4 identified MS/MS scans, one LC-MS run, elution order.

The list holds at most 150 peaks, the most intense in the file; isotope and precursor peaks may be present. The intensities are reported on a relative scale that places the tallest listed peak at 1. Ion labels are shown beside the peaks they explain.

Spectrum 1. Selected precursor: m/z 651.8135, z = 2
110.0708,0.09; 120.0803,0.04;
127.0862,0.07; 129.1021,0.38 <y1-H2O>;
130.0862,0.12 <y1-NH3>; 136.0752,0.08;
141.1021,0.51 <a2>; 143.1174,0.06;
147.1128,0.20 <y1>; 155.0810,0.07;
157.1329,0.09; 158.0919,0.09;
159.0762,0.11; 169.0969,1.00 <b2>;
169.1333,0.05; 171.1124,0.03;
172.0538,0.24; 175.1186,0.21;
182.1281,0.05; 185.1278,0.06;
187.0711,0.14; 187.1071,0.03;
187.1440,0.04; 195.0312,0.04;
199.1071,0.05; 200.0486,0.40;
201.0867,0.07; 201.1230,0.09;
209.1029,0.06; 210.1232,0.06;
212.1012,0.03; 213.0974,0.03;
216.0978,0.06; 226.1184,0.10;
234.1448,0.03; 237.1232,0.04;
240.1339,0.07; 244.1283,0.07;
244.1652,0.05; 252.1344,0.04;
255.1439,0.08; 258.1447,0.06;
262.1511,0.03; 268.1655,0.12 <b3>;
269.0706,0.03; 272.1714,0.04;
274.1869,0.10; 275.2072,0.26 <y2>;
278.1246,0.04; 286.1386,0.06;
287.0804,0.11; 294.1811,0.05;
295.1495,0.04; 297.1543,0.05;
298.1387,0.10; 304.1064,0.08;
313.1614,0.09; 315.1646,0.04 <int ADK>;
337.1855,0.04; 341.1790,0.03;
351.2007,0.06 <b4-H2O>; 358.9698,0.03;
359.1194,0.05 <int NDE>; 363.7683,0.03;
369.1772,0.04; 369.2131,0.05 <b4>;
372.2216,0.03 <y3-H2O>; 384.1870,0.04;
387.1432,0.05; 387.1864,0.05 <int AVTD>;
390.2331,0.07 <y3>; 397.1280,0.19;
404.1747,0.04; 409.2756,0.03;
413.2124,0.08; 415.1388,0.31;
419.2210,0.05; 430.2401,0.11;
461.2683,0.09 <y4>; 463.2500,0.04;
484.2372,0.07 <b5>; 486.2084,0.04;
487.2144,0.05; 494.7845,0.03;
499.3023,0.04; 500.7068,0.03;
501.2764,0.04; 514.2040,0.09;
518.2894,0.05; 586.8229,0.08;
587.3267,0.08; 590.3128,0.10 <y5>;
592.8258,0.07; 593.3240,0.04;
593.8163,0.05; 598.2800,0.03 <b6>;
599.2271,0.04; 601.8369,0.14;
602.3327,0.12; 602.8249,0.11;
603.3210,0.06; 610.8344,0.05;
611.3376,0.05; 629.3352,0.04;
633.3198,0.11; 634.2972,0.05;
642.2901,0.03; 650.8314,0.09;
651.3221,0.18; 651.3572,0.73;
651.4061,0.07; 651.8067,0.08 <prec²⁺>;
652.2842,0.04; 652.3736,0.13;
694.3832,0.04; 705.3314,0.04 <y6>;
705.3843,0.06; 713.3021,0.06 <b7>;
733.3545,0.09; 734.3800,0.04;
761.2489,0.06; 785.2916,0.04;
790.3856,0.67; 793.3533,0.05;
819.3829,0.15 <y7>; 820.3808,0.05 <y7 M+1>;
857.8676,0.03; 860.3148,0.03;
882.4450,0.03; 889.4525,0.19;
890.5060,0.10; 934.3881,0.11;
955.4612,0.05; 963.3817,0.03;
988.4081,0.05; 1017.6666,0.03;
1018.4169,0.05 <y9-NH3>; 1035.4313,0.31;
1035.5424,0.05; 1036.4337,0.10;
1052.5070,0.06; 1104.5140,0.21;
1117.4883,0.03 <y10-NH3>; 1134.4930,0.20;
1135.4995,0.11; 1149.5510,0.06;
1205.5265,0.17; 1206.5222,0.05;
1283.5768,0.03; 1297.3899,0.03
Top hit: PAVTDNDEADKK (confidence 0.99)
Protein: Selenocysteine-specific elongation factor (EEFSEC, P57772)
Protein positions: 386-397
Species: Homo sapiens
Observed mass: 1301.612 Da
Order taken from the database: P1-A2

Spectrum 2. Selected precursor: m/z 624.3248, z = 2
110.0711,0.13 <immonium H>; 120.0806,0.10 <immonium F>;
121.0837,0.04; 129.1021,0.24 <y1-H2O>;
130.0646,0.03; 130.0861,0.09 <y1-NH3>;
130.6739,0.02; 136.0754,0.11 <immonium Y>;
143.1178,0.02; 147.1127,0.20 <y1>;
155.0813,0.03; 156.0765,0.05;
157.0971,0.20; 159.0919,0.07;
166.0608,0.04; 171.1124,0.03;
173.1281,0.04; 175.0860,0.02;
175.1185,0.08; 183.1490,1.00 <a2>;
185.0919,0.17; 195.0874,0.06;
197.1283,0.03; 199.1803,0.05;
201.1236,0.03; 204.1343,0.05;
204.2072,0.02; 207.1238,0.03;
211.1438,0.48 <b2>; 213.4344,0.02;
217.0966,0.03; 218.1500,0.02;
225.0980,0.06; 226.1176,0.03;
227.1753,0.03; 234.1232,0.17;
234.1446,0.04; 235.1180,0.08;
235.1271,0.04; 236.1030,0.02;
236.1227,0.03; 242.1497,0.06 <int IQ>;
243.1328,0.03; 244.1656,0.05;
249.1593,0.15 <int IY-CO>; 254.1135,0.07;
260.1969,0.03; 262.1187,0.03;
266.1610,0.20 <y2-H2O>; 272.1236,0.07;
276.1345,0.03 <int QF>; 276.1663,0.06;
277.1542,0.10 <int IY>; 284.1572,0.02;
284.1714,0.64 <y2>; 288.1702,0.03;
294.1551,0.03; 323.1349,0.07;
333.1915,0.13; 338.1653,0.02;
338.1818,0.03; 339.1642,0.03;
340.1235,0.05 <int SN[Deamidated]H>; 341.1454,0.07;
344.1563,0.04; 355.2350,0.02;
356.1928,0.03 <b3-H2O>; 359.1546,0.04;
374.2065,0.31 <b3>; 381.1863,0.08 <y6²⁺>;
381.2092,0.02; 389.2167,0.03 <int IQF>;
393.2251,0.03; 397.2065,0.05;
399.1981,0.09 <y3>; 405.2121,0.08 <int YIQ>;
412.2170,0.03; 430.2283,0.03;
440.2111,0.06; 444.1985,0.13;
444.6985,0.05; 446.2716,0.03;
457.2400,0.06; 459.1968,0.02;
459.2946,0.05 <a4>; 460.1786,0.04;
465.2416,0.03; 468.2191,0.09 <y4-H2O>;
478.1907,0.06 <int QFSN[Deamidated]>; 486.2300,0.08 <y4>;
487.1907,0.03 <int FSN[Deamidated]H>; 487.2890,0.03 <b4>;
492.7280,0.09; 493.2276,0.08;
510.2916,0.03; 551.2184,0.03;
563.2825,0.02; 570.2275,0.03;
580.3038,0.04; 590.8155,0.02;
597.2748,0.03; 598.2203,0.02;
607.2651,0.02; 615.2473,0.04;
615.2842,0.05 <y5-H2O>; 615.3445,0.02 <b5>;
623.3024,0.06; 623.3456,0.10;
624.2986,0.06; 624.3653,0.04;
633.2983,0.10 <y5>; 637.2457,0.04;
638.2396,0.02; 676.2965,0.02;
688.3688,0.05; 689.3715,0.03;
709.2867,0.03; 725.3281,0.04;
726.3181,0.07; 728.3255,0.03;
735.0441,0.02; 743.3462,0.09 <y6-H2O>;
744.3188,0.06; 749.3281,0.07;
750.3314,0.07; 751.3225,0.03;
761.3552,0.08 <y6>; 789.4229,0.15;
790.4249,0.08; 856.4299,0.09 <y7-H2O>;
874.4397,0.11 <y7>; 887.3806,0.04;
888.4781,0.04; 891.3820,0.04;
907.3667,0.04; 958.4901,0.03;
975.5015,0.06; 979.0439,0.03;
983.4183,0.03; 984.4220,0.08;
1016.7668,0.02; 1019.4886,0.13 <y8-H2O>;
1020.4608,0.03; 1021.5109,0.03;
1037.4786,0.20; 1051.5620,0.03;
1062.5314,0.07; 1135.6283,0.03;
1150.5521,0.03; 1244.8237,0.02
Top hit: PIYIQFSN[Deamidated]HK (confidence 0.99)
Protein: Polypyrimidine tract-binding protein 1 (PTBP1, P26599)
Protein positions: 125-134
Species: Homo sapiens
Observed mass: 1246.635 Da
Order taken from the database: P1-I2

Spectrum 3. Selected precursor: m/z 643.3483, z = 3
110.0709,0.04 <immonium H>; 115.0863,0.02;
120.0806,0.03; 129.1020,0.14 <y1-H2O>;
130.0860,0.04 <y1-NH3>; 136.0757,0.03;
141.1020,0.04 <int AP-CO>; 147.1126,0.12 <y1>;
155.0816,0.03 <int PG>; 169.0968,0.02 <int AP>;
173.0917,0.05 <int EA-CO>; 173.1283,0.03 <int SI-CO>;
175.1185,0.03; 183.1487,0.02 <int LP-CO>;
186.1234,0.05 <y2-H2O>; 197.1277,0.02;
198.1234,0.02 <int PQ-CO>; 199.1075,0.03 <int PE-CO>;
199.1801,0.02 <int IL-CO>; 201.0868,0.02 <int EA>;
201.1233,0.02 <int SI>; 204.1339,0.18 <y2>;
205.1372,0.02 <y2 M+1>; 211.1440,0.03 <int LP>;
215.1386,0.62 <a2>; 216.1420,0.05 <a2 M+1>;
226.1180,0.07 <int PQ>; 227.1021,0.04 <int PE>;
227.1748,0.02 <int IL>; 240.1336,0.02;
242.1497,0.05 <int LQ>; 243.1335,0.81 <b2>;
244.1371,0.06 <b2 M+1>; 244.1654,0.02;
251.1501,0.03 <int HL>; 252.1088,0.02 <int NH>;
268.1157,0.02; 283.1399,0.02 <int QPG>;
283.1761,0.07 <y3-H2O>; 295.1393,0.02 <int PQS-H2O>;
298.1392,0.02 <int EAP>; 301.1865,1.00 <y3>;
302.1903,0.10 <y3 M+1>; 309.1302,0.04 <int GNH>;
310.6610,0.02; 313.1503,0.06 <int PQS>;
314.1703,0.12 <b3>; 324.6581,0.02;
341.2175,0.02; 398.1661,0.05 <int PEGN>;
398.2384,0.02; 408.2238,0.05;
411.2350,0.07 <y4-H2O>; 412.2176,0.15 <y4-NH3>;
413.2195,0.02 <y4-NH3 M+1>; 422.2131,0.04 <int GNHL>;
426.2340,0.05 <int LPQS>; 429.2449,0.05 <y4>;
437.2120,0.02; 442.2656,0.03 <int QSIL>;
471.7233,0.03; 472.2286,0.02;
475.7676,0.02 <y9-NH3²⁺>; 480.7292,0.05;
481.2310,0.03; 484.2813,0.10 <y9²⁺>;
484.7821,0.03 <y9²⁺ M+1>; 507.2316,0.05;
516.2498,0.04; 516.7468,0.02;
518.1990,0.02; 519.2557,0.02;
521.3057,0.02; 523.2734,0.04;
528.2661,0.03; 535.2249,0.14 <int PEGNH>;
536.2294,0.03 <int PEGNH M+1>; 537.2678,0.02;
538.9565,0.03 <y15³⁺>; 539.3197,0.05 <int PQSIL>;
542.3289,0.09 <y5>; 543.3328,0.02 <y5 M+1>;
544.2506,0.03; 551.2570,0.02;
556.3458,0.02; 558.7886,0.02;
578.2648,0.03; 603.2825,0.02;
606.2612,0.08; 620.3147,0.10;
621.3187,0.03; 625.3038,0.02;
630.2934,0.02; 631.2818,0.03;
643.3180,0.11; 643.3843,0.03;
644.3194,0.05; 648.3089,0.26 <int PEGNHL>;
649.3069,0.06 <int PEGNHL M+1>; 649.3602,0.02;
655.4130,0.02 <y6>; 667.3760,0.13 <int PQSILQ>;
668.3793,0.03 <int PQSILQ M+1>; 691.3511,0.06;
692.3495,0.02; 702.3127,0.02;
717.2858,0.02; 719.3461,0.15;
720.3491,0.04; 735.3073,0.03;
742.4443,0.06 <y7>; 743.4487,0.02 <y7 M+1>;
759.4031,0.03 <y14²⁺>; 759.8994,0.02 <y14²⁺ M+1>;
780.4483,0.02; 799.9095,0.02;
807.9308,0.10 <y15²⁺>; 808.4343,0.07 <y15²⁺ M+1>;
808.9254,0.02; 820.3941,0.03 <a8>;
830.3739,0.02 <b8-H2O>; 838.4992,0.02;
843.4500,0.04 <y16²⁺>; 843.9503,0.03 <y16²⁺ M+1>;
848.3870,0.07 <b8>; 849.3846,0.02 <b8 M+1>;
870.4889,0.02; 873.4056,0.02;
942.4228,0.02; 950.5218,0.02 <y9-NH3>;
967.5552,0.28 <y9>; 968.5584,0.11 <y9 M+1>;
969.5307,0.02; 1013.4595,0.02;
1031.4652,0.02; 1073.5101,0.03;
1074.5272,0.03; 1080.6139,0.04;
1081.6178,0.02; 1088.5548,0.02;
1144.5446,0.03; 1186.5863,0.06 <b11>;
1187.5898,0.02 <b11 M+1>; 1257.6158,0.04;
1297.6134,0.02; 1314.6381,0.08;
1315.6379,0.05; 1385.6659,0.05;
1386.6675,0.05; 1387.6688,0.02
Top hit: IEAPEGNHLPQSILQPGK (confidence 0.99)
Protein: Protein THEMIS (THEMIS, Q8N1K5)
Protein positions: 288-305
Species: Homo sapiens
Observed mass: 1927.023 Da
Order taken from the database: I1-E2, E5-H8, P10-Q11

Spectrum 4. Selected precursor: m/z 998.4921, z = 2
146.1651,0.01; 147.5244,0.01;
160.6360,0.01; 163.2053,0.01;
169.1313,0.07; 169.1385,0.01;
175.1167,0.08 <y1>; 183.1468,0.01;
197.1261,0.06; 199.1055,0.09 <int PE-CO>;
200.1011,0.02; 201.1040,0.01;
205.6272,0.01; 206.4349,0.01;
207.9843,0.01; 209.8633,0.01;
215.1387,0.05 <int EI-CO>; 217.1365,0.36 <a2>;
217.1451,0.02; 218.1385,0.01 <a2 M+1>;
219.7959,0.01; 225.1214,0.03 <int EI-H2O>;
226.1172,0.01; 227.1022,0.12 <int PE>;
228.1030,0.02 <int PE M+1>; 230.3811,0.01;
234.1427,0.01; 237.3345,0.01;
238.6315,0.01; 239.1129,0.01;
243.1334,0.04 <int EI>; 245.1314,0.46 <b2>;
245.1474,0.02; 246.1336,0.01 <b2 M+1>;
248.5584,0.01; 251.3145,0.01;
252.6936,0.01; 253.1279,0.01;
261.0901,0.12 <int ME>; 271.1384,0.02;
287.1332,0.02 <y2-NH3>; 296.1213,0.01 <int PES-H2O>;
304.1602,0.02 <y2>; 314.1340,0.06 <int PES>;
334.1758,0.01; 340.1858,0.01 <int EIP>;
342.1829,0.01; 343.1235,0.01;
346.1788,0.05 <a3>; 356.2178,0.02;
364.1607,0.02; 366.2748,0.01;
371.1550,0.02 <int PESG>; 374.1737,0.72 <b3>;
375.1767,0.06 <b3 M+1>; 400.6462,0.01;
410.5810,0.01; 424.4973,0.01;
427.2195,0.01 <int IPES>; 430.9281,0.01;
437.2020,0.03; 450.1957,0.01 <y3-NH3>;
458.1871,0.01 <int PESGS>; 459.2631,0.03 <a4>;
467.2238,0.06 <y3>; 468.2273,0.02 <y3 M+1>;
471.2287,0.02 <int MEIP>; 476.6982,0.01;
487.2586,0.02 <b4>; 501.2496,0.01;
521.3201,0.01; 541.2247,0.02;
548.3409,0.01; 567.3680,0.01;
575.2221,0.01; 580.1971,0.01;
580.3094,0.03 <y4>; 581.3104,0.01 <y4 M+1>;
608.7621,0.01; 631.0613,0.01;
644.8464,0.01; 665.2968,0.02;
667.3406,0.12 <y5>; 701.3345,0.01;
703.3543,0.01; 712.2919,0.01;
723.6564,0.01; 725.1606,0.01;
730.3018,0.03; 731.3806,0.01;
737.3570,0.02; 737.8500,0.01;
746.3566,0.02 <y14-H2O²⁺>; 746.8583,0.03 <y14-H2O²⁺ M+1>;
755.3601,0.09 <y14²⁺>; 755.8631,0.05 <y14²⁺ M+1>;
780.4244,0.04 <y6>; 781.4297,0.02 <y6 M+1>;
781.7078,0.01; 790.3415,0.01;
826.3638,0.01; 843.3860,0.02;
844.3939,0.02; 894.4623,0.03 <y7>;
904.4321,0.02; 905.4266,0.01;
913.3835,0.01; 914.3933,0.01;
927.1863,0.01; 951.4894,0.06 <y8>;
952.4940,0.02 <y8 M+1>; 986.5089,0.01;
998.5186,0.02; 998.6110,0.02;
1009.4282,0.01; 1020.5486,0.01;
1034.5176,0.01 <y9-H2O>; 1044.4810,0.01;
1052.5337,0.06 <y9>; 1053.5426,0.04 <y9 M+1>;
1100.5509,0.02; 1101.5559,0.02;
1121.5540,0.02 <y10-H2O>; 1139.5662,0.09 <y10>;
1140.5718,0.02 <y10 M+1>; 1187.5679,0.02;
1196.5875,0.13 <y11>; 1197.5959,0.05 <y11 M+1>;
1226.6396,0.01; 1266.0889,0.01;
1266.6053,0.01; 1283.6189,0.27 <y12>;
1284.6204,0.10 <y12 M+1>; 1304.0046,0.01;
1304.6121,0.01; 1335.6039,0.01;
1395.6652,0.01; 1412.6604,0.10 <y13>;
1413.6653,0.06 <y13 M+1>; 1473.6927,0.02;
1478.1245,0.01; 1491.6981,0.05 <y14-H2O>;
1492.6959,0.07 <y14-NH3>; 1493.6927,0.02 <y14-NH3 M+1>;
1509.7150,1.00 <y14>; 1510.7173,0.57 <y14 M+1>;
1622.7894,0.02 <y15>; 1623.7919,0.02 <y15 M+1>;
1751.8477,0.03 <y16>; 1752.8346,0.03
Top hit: IMEIPESGSTGNISIYER (confidence 0.99)
Protein: Histone acetyltransferase KAT6A (KAT6A, Q92794)
Protein positions: 1717-1734
Species: Homo sapiens
Observed mass: 1994.970 Da
Order taken from the database: I1-M2

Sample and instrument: Sample organism: Homo sapiens. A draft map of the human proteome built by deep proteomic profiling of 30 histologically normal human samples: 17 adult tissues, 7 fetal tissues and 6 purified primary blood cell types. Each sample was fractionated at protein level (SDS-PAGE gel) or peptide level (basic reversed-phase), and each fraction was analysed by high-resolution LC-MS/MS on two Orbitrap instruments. Recorded for this sample: clinical group: histologically normal; time: adult; material: CD8+ T cells; extract: basic reversed-phase peptide fractionation; method: basic reversed-phase fractionation, LTQ Orbitrap Elite; fraction: 14. Which fragmentation method? HCD.